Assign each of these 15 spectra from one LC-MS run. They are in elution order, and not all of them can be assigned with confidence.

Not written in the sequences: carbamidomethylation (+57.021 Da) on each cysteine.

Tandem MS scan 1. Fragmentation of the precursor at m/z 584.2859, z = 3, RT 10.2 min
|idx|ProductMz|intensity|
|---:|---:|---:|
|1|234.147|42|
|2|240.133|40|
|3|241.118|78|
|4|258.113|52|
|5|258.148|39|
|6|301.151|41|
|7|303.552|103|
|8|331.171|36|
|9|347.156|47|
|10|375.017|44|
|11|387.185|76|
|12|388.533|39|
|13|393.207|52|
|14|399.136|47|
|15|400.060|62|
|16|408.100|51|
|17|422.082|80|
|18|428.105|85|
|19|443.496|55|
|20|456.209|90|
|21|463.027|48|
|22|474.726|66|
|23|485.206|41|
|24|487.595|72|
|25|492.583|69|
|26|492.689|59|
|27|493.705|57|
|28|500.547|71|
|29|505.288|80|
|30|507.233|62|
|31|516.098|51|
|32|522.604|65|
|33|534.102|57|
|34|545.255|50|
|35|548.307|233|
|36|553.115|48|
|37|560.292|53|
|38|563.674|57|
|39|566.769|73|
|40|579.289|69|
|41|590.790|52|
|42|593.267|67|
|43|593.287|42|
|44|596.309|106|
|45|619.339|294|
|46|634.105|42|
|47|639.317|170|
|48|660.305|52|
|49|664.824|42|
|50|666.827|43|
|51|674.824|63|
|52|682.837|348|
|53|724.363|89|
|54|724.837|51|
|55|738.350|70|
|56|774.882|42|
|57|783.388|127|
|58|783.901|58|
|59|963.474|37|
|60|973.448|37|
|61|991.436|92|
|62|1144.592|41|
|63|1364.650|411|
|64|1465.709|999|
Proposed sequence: GEVTSSAKDEQASGAVSK
Conf.: 90%
Alternatives: none
Peak labels: 234.147 -> y2, 258.148 -> a3, 347.156 -> internal TSSA, 387.185 -> b4, 456.209 -> b5-H2O, 548.307 -> y6, 560.292 -> y11++, 566.769 -> b11++, 593.267 -> b12-H2O++, 619.339 -> y7, 639.317 -> y13++, 682.837 -> y14++, 724.363 -> y15-H2O++, 724.837 -> y15-NH3++, 973.448 -> y10-H2O, 1364.650 -> y14, 1465.709 -> y15

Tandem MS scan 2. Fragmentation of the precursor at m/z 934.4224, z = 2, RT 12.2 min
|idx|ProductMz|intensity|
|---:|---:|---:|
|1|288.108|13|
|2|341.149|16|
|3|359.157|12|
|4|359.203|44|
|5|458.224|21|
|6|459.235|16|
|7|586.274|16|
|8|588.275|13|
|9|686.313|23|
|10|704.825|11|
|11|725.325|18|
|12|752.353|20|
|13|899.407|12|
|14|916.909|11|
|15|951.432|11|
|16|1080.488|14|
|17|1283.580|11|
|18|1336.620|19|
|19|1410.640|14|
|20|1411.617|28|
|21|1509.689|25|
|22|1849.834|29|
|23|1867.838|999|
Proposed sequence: ADTAVGATTEPEHGGDPSR
Conf.: 90%
Alternatives: none
Peak labels: 341.149 -> b4-H2O, 359.157 -> b4, 359.203 -> y3, 458.224 -> b5, 586.274 -> b7, 588.275 -> y6, 725.325 -> y7, 899.407 -> b10-H2O, 951.432 -> y9, 1080.488 -> y10, 1410.640 -> y14, 1509.689 -> y15, 1867.838 -> prec

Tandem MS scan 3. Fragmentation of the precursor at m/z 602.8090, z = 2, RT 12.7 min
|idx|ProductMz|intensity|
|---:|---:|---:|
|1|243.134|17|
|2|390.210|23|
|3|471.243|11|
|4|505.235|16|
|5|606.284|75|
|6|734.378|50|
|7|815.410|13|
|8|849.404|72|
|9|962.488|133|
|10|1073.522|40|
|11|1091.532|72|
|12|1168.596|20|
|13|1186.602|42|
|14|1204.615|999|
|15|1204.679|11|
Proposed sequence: IELDKTDTNR
Conf.: 99%
Alternatives: none
Peak labels: 243.134 -> b2, 390.210 -> y3, 471.243 -> b4, 505.235 -> y4, 606.284 -> y5, 734.378 -> y6, 815.410 -> b7, 849.404 -> y7, 962.488 -> y8, 1073.522 -> y9-H2O, 1091.532 -> y9, 1204.615 -> prec

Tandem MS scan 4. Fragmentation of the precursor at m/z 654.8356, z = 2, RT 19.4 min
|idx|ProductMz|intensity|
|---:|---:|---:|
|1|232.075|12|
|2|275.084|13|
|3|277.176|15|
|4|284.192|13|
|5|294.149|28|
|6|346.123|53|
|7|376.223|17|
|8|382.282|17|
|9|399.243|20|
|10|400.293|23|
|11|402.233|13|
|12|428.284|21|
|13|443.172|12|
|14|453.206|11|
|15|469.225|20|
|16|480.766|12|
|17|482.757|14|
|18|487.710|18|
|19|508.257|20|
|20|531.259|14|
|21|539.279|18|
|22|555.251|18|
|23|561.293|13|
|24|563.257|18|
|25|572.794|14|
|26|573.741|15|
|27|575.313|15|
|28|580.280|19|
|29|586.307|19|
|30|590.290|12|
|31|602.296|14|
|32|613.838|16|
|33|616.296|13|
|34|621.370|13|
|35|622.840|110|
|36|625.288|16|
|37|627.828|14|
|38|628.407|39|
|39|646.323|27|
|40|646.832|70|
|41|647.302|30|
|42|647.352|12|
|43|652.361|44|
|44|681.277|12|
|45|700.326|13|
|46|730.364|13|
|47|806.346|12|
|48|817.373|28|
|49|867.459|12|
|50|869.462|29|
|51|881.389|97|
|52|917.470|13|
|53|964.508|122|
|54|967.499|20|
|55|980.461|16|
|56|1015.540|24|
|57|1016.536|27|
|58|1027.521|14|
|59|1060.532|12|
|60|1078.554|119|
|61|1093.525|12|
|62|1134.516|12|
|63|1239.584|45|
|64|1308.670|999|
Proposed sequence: KSLVSLEEEM[+15.9949]K
Conf.: 45%
Alternatives: KSLVSIEEEM[+15.9949]K (45%)
The sequence fits with Ile and with Leu.
Peak labels, assuming the first: 294.149 -> y2, 400.293 -> a4, 428.284 -> b4, 622.840 -> prec-CH4SO++, 628.407 -> b6, 646.323 -> prec-NH3++, 681.277 -> y5, 730.364 -> y6-CH4SO, 869.462 -> b8-NH3, 881.389 -> y7, 980.461 -> y8, 1015.540 -> b9, 1016.536 -> b9 M+1, 1093.525 -> y9, 1308.670 -> prec
Looks chimeric with: ACNPTNLYGATK, 2+, precursor 655.31. Ions: 232.075 -> b2, 376.223 -> y4, 443.172 -> b4, 539.279 -> y5, 867.459 -> y8, 964.508 -> y9, 1078.554 -> y10

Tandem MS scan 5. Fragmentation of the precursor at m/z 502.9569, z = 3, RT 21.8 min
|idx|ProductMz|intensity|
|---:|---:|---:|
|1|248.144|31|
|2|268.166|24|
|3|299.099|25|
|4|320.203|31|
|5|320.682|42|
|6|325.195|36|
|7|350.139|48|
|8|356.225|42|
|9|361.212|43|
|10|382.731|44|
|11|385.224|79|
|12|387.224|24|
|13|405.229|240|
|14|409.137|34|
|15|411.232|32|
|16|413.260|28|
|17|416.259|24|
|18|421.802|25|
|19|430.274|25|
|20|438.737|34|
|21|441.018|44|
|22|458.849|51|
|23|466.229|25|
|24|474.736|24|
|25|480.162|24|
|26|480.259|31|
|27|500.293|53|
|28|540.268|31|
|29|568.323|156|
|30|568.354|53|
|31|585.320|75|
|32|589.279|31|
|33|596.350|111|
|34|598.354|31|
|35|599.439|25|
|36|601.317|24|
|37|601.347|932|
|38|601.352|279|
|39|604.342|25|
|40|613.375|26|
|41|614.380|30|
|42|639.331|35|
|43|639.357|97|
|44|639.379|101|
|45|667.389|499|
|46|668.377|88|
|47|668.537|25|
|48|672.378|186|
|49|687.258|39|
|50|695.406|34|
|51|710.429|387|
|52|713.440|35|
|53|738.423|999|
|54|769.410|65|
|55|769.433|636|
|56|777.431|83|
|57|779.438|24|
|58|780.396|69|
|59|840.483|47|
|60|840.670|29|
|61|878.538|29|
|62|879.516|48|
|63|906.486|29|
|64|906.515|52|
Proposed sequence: VTRAPAAAPAPVMVR
Conf.: 90%
Alternatives: none
Peak labels: 268.166 -> internal APV, 325.195 -> b7-H2O++, 385.224 -> y7++, 405.229 -> y3, 411.232 -> b4-NH3, 568.354 -> a6, 596.350 -> b6, 601.347 -> y5, 667.389 -> b7, 672.378 -> y6, 695.406 -> y14-H2O++, 710.429 -> a8, 738.423 -> b8, 769.433 -> y7, 840.483 -> y8, 906.515 -> b10

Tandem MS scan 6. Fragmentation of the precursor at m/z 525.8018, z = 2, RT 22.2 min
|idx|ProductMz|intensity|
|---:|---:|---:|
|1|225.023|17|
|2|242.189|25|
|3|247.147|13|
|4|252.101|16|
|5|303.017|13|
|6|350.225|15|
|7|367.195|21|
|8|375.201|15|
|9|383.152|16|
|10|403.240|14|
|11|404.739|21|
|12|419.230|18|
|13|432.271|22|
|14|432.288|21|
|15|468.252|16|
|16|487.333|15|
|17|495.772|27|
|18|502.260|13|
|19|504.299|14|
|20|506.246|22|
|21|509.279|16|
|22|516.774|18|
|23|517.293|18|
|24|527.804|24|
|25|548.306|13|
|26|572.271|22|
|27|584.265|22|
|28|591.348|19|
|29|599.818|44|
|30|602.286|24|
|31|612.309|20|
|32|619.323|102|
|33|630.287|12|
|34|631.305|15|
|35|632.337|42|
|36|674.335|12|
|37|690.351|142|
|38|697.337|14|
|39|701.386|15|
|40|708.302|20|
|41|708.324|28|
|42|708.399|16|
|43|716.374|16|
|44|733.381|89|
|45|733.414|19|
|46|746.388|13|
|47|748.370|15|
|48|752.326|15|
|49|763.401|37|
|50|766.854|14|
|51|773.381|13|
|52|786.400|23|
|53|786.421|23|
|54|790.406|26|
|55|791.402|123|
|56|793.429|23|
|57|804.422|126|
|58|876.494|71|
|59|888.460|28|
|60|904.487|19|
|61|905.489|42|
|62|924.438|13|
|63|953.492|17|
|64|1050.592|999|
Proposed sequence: RLFSDATLK
Conf.: 65%
Alternatives: none
Peak labels: 242.189 -> y2-H2O, 432.288 -> y4, 504.299 -> b4, 517.293 -> prec-NH3++, 602.286 -> b5-NH3, 619.323 -> b5, 690.351 -> b6, 763.401 -> y7-H2O, 773.381 -> b7-H2O, 791.402 -> b7, 876.494 -> y8-H2O, 904.487 -> b8, 1050.592 -> prec
Looks chimeric with: VFATTQLDR, 2+, precursor 525.78. Ions: 419.230 -> b4, 632.337 -> y5, 733.381 -> y6, 804.422 -> y7

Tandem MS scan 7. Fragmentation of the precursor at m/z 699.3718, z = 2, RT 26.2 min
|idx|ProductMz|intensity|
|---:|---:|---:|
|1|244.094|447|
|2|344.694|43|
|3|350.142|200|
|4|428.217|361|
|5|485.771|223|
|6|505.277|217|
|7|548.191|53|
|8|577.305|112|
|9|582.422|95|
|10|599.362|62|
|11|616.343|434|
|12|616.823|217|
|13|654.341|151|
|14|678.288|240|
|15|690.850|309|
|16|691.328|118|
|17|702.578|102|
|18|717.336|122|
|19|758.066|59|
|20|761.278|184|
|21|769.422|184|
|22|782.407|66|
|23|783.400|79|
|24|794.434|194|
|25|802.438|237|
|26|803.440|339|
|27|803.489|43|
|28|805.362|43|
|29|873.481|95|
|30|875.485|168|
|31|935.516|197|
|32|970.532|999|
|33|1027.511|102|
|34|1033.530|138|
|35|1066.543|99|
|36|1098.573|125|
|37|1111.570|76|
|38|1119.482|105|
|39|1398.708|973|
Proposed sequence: LANEPASVGELAAR
Conf.: 90%
Alternatives: none
Peak labels: 428.217 -> b4, 485.771 -> y10++, 616.343 -> y6, 782.407 -> b8, 802.438 -> y8, 873.481 -> y9, 970.532 -> y10

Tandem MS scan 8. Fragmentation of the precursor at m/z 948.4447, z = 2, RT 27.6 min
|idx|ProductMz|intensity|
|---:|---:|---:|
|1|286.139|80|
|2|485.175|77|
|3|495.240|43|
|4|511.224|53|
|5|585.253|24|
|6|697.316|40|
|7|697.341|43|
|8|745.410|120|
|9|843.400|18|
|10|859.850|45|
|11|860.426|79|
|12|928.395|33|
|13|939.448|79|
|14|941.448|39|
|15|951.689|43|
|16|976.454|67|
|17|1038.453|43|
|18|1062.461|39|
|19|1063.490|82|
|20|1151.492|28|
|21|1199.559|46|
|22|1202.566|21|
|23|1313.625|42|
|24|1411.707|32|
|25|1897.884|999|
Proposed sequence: unidentified

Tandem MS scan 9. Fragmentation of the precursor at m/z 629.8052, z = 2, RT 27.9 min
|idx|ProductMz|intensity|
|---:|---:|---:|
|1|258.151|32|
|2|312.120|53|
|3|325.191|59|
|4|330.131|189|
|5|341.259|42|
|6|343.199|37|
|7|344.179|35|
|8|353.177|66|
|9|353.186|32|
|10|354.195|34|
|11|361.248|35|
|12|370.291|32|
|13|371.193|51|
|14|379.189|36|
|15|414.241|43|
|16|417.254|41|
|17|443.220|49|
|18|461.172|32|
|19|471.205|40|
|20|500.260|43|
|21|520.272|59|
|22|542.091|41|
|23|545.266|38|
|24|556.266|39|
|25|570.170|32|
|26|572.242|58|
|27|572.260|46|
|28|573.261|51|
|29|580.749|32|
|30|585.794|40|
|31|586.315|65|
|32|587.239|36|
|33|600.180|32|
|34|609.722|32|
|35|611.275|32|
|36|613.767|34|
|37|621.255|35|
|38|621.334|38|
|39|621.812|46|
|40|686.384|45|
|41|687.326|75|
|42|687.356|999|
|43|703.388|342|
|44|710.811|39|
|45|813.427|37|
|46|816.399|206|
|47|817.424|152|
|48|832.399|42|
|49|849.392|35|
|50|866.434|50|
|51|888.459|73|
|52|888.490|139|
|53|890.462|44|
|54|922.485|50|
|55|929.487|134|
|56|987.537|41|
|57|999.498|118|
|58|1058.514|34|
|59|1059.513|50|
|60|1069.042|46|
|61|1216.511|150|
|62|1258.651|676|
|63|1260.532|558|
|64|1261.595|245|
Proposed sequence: EAELEPAGWTR
Conf.: 90%
Alternatives: none
Peak labels: 312.120 -> b3-H2O, 330.131 -> b3, 344.179 -> y6++, 443.220 -> b4, 572.260 -> b5, 687.356 -> y6, 816.399 -> y7, 929.487 -> y8, 1058.514 -> y9
Looks chimeric with: SPSVANPNVAFR, 2+, precursor 629.83. Ions: 371.193 -> b4, 703.388 -> y6, 866.434 -> b9, 987.537 -> y9

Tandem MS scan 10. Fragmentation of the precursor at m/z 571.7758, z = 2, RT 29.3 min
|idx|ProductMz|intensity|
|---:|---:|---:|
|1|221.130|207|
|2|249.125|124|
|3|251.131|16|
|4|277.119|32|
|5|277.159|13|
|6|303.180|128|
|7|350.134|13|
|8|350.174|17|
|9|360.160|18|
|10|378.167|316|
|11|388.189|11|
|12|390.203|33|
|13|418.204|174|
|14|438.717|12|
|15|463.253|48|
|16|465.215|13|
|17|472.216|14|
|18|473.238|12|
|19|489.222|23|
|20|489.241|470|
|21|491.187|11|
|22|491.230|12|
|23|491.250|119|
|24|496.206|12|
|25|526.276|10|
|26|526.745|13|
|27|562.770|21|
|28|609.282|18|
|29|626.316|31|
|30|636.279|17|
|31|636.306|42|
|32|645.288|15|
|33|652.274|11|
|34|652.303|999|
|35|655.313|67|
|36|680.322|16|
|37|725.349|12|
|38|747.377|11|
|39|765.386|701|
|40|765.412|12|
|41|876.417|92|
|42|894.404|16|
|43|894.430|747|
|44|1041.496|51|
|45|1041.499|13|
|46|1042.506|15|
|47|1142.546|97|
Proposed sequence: TFELYADAGR
Conf.: 99%
Alternatives: none
Peak labels: 221.130 -> a2, 249.125 -> b2, 277.119 -> internal FE, 303.180 -> y3, 350.134 -> internal YAD, 350.174 -> a3, 378.167 -> b3, 390.203 -> internal FEL, 418.204 -> y4, 438.717 -> y8-H2O++, 463.253 -> a4, 472.216 -> y5-NH3, 473.238 -> b4-H2O, 489.241 -> y5, 491.250 -> b4, 562.770 -> prec-H2O++, 636.306 -> b5-H2O, 652.303 -> y6, 725.349 -> b6, 747.377 -> y7-H2O, 765.386 -> y7, 876.417 -> y8-H2O, 894.430 -> y8, 1041.499 -> y9, 1042.506 -> y9 M+1, 1142.546 -> prec

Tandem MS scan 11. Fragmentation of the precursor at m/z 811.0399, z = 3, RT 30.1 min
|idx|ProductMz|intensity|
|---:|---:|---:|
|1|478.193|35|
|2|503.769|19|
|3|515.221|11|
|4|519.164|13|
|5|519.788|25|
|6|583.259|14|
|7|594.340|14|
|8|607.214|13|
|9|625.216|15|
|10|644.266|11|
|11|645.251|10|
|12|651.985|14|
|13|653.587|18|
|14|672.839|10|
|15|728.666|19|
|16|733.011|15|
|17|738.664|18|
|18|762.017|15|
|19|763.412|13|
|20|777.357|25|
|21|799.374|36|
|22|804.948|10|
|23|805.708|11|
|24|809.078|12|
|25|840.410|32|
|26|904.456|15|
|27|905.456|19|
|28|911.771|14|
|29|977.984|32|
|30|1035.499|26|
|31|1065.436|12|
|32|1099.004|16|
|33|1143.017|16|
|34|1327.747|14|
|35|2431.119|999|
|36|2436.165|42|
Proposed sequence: FSQDM[+15.9949]QPTNVFGGKDGYGEPIK
Conf.: 90%
Alternatives: none
Peak labels: 478.193 -> b4, 503.769 -> y9++, 607.214 -> b5-H2O, 625.216 -> b5, 733.011 -> y20+++, 763.412 -> y7, 777.357 -> b14++, 1065.436 -> b9, 1099.004 -> y20++, 1143.017 -> b21++, 2431.119 -> prec

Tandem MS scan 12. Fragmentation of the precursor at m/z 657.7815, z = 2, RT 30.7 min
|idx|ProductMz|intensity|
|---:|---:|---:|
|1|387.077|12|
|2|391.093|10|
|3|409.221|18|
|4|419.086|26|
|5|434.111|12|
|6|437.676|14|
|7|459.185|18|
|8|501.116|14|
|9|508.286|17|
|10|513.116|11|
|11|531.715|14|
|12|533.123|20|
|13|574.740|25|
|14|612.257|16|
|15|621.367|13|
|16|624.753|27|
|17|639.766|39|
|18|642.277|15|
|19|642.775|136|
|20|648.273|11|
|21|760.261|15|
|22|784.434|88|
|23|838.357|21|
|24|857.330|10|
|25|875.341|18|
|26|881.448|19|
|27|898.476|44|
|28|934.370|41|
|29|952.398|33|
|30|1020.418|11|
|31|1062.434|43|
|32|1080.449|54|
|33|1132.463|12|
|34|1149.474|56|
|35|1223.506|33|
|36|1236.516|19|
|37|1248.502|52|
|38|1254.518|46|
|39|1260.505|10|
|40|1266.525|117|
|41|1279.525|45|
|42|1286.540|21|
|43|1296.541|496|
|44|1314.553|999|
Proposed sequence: no reliable match

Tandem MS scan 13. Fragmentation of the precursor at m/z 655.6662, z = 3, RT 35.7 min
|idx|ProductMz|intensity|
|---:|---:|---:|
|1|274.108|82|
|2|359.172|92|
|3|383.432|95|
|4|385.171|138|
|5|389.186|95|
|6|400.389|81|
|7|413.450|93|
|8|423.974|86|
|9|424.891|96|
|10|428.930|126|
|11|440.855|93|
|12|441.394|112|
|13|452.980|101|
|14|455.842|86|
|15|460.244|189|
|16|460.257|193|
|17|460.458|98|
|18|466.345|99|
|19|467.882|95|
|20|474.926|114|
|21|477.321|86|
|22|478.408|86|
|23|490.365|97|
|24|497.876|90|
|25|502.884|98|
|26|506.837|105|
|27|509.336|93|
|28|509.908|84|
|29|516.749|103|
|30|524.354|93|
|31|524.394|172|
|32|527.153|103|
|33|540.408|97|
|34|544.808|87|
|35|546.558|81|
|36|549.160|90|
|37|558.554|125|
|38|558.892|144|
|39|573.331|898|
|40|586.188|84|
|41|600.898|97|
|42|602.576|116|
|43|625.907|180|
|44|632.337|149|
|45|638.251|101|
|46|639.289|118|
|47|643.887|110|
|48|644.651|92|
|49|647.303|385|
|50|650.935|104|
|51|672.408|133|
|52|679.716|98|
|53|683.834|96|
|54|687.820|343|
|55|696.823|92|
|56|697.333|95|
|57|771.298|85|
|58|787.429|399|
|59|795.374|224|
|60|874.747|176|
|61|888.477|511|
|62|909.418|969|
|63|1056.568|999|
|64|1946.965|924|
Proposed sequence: RDQFTFNPATDVISPTR
Conf.: 90%
Alternatives: none
Peak labels: 359.172 -> internal FNP, 385.171 -> internal PATD, 389.186 -> b6-H2O++, 460.257 -> y4, 573.331 -> y5, 647.303 -> b11++, 672.408 -> y6, 687.820 -> b12-H2O++, 696.823 -> b12++, 787.429 -> y7, 795.374 -> b6, 888.477 -> y8, 909.418 -> b7, 1056.568 -> y10

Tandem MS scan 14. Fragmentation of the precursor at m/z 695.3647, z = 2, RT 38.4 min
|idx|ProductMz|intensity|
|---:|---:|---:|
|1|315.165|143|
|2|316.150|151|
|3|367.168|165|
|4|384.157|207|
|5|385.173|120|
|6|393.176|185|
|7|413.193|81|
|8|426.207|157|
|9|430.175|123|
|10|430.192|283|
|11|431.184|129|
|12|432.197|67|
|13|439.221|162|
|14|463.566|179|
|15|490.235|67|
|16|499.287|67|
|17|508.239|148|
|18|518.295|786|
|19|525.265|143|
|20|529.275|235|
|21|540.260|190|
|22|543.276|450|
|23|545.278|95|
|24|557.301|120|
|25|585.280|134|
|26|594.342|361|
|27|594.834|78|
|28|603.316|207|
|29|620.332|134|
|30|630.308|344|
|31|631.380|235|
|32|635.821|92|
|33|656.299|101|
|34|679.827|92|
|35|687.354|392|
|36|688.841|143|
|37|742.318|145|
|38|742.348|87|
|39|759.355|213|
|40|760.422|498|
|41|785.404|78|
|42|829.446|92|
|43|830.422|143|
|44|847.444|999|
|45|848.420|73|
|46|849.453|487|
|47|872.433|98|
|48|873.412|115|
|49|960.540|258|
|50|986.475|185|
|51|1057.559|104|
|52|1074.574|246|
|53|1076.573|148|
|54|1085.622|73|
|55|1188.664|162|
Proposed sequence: unassigned

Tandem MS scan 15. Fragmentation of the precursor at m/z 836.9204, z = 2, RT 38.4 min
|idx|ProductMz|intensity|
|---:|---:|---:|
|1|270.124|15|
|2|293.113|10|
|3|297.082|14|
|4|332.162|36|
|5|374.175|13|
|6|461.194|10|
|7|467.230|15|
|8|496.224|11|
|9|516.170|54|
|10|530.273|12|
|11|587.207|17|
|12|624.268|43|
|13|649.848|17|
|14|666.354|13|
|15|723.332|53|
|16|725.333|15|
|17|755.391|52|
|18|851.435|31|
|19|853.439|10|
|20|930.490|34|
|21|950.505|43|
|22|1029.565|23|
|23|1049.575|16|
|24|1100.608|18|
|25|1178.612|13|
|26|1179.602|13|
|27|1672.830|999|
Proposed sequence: YPAYEVVNASAFVSR
Conf.: 99%
Alternatives: none
Peak labels: 332.162 -> b3, 624.268 -> b5, 666.354 -> y6, 723.332 -> b6, 755.391 -> y14++, 851.435 -> y8, 950.505 -> y9, 1049.575 -> y10, 1178.612 -> y11, 1672.830 -> prec

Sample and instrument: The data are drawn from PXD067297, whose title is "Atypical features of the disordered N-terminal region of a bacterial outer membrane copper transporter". Biological source: Caulobacter vibrioides NA1000. Experimental condition: strain: NA1000; medium: PYE. Digestion protease: trypsin. Recorded on timsTOF Pro.